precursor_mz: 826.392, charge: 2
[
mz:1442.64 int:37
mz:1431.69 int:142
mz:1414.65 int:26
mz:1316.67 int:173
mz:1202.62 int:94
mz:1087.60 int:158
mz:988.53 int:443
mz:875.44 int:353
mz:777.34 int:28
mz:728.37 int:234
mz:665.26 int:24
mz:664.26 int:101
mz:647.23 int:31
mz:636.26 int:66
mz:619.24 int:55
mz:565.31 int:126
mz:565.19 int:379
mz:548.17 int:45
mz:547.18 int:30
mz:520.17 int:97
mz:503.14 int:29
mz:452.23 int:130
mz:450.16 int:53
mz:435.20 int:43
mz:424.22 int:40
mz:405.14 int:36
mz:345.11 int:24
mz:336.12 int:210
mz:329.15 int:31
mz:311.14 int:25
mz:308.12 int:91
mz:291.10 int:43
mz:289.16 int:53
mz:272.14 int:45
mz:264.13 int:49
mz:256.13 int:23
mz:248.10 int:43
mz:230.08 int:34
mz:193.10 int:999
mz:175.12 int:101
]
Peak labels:
* 175.12 = y1
* 289.16 = y2
* 452.23 = y3
* 565.31 = y4
* 728.37 = y5
* 875.44 = y6
* 988.53 = y7
* 1087.60 = y8
* 1202.62 = y9
* 1316.67 = y10
* 1431.69 = y11
* 336.12 = b2
* 450.16 = b3
* 565.19 = b4
* 664.26 = b5
* 777.34 = b6
* 272.14 = y2-NH3
* 435.20 = y3-NH3
* 547.18 = b4-H2O
* 548.17 = b4-NH3
* 647.23 = b5-NH3
* 193.10 = a1
* 308.12 = a2
* 636.26 = a5
* 230.08 = internal DN
* 311.14 = internal FY
* 329.15 = internal NDV
* 345.11 = internal DND
* 424.22 = internal LFY
Candidate peptides:
1) [+57.0215]-YDNDVLFYIYNR | 70%
Measured neutral mass: 1650.769 Da

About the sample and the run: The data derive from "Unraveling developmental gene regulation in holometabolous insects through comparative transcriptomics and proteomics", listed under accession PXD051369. Sample species: Bombyx mori. Recorded for this sample: material: whole animal; time: egg, freshly laid (white); stage: egg. The enzyme used for digestion was trypsin. Run on Orbitrap Exploris 480, fragmented with HCD.